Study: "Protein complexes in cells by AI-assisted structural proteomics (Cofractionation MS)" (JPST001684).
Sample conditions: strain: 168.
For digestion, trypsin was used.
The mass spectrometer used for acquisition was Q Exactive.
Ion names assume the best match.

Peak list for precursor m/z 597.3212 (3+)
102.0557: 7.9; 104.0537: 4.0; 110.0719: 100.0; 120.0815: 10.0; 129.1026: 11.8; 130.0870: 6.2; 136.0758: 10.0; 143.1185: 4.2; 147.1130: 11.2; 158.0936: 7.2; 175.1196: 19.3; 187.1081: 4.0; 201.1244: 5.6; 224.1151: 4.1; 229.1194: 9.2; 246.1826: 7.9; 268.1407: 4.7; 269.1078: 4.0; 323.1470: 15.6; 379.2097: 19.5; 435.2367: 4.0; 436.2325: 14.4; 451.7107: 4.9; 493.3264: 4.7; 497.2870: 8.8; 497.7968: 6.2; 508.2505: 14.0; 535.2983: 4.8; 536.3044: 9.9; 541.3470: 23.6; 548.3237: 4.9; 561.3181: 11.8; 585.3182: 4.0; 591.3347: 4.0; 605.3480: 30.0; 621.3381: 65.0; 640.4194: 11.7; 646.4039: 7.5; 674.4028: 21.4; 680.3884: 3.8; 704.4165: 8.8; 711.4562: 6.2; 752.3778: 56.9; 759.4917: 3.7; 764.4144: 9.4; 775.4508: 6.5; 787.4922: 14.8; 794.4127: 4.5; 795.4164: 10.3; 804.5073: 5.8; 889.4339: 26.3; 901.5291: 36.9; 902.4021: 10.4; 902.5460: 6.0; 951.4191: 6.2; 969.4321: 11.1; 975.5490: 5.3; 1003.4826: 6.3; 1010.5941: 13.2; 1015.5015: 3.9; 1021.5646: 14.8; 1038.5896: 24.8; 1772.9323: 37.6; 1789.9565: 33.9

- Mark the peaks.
  175.1196 y1+, 379.2097 y3+, 508.2505 y4+, 621.3381 y5+, 752.3778 y6+, 889.4339 y7+, 1003.4826 y8+, 561.3181 b4+, 674.4028 b5+, 787.4922 b6+, 901.5291 b7+, 1038.5896 b8+, 585.3182 b9++, 158.0936 y1-NH3+, 268.1407 b2-NH3+, 1021.5646 b8-NH3+, 646.4039 a5+, 759.4917 a6+, 1010.5941 a8+, 1789.9565 parent+, 269.1078 internal HM, 102.0557 Imm-E, 104.0537 Imm-M, 110.0719 Imm-H, 120.0815 Imm-F, 136.0758 Imm-Y

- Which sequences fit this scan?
  QRLYILNHMLEGFR
ID confidence: 99%
Close rivals: none close